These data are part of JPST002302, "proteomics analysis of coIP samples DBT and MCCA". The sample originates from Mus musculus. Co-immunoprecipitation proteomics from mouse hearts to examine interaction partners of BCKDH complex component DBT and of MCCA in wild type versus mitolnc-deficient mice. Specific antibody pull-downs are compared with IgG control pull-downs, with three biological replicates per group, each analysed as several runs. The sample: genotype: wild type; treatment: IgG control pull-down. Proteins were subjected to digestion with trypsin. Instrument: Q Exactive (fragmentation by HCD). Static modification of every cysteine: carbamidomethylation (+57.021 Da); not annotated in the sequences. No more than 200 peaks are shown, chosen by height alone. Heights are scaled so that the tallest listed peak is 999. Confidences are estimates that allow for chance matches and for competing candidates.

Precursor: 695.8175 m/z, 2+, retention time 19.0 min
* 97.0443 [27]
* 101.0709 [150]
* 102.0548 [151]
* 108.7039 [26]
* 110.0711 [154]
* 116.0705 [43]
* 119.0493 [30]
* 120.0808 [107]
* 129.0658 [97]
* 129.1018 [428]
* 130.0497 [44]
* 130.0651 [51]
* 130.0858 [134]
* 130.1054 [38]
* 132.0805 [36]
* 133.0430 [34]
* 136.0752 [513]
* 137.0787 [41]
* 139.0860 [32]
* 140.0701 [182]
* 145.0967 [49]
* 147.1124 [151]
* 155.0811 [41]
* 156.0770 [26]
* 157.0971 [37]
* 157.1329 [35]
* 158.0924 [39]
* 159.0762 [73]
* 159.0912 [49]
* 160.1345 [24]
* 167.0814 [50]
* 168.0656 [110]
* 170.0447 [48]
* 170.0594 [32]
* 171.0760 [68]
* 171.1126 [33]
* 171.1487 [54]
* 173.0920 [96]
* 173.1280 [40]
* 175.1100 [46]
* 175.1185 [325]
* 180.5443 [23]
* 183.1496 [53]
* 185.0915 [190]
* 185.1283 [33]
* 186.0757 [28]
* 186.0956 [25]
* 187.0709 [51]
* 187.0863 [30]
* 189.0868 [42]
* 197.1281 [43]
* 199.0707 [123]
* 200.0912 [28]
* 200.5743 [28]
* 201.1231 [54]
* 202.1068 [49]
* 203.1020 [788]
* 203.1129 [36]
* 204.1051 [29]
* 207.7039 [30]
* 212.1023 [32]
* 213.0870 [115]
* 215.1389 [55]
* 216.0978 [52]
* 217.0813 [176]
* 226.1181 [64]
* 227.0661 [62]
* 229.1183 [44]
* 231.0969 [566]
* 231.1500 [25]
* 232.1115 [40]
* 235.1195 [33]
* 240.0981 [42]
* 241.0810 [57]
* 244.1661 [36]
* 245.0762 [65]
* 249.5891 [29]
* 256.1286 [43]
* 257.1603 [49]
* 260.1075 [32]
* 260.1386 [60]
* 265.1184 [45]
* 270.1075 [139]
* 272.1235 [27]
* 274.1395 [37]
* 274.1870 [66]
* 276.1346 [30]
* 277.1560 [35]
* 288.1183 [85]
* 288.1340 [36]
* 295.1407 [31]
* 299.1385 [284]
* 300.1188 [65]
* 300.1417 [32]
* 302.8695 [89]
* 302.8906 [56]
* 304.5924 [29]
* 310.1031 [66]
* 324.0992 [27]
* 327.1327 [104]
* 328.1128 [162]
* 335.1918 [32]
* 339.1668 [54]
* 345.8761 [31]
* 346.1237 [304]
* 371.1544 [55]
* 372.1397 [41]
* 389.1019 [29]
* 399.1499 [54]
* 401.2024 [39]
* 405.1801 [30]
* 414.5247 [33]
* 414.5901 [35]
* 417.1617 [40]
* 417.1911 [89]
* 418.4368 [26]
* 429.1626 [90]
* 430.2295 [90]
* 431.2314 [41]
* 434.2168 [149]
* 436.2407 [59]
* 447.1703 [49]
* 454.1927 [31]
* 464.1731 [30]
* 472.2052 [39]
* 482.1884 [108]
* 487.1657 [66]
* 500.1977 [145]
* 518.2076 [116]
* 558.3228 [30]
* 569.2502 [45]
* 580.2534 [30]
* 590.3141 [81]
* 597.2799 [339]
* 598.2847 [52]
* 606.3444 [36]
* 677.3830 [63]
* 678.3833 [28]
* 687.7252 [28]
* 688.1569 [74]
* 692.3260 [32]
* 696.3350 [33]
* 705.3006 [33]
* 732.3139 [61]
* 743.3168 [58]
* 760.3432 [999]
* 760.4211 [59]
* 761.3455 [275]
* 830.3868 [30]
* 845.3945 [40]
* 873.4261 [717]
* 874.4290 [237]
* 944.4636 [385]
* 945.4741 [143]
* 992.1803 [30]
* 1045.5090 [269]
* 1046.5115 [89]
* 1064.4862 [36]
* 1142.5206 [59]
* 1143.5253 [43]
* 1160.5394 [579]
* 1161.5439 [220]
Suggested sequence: TEDTAIYYCVR
Posterior probability: 0.99
Theoretical neutral mass: 1389.6235 Da | Share of listed intensity explained: 63% | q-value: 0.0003 | Protein match: McAB 0.1C3 mmunoglobulin heavy chain (A2J1C8) | Position in protein: 90-100 | Protein's organism: Mus musculus | Precursor neutral mass: 1389.620 Da
Ion assignments:
- immonium E, 102.0548
- immonium C(cam), 133.0430
- immonium Y, 136.0752
- immonium Y isotope, 137.0787
- internal TA-CO, 145.0967
- internal TA-H2O, 155.0811
- internal AI-CO, 157.1329
- y1-NH3, 158.0924
- internal TA, 173.0920
- y1, 175.1185
- internal AI, 185.1283
- internal DT-CO, 189.0868
- internal DT-H2O, 199.0707
- a2, 203.1020
- a2 isotope, 204.1051
- b2-H2O, 213.0870
- internal DT, 217.0813
- internal ED-H2O, 227.0661
- b2, 231.0969
- internal CV-CO, 232.1115
- internal ED, 245.0762
- y2-NH3, 257.1603
- internal CV, 260.1075
- internal DTA-H2O, 270.1075
- y2, 274.1870
- internal IY, 277.1560
- internal DTA, 288.1183
- internal YY-CO, 299.1385
- internal YY-CO isotope, 300.1417
- internal YC, 324.0992
- internal YY, 327.1327
- b3-H2O, 328.1128
- b3, 346.1237
- internal DTAI, 401.2024
- internal EDTA, 417.1617
- y3-NH3, 417.1911
- b4-H2O, 429.1626
- y3, 434.2168
- b4, 447.1703
- internal YYC, 487.1657
- b5-H2O, 500.1977
- b5, 518.2076
- y4-NH3, 580.2534
- y4, 597.2799
- y4 isotope, 598.2847
- y5-NH3, 743.3168
- y5, 760.3432
- y5 isotope, 761.3455
- y6, 873.4261
- y6 isotope, 874.4290
- y7, 944.4636
- y7 isotope, 945.4741
- y8, 1045.5090
- y8 isotope, 1046.5115
- y9-H2O, 1142.5206
- y9-H2O isotope, 1143.5253
- y9, 1160.5394
- y9 isotope, 1161.5439